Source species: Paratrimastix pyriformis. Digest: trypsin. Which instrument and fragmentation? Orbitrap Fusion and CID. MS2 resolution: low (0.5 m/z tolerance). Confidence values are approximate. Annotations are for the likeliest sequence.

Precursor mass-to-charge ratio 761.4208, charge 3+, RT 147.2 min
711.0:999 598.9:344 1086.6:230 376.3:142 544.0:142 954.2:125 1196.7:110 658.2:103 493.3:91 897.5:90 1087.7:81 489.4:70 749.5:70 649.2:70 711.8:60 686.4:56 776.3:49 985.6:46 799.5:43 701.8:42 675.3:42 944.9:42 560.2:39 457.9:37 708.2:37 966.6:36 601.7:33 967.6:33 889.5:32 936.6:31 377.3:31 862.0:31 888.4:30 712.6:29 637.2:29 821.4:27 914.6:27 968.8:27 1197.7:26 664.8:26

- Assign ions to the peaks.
  y1 376.3
y2 489.4
b7²⁺ 493.3
b8²⁺ 544.0
y8²⁺ 598.9
y9²⁺ 649.2
y4 675.3
b4 686.4
y5 776.3
b5 799.5
b13²⁺ 862.0
b14-H2O²⁺ 888.4
b14²⁺ 897.5
b6 914.6
y6 936.6
b15²⁺ 954.2
b7 985.6
b8 1086.6
b8 isotope 1087.7
y8 1196.7
y8 isotope 1197.7

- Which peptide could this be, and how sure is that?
  (+229.16)-FPLVLDATPYC(+57.02)TDALK(+229.16)
Probability correct: 99%
Also possible: -

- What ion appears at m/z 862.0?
  mz=862.0; ion=b13²⁺; description=the first 13 residues (FPLVLDATPYCTD), charge 2+

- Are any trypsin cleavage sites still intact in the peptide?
  None.

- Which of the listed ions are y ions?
  y1, y2, y4, y5, y6, y8 and y9.